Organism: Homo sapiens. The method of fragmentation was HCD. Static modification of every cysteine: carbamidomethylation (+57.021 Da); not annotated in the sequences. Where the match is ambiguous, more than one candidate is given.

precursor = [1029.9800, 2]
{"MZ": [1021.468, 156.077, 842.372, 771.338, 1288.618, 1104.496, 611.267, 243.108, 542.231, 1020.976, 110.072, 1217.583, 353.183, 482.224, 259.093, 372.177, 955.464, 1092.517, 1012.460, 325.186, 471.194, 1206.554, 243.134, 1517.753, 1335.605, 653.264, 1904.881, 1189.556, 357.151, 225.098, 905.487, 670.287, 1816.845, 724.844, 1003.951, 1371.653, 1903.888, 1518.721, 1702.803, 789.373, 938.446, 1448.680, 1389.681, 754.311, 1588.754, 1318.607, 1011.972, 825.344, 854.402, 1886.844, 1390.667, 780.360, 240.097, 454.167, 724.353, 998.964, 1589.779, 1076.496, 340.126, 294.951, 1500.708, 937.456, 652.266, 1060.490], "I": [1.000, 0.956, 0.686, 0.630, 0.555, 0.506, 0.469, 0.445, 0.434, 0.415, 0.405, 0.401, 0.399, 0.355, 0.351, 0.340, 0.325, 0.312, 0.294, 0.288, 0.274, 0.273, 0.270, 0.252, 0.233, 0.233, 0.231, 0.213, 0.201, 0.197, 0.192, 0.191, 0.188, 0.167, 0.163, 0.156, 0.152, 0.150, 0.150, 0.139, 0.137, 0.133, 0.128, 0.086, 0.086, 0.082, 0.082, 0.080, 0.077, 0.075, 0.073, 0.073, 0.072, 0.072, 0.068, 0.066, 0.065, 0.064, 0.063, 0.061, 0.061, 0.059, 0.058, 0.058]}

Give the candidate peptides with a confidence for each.
[Gln->pyro-Glu]-QQIEELENHLATQANNSH - 0.99

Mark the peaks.
y1 156.077
y2 243.108
y3 357.151
y4 471.194
y5 542.231
y6 670.287
y7 771.338
y8 842.372
y9 955.464
y10 1092.517
y11 1206.554
y12 1335.605
y13 1448.680
y13²⁺ 724.844
y14²⁺ 789.373
b2 240.097
b3 353.183
b4 482.224
b5 611.267
b6 724.353
b9 1104.496
b10 1217.583
b11 1288.618
b12 1389.681
b14 1588.754
b15 1702.803
b16 1816.845
b17 1903.888
y2-H2O 225.098
y3-NH3 340.126
y4-NH3 454.167
y6-NH3 653.264
y7-NH3 754.311
y8-NH3 825.344
y9-H2O 937.456
y14-H2O²⁺ 780.360
b12-H2O 1371.653
b13-NH3 1500.708
b17-NH3 1886.844
a3 325.186
a9 1076.496
precursor-H2O²⁺ 1020.976
precursor-NH3²⁺ 1021.468
internal IE 243.134
internal EE 259.093
internal IEE 372.177
immonium H 110.072
b17 13C 1904.881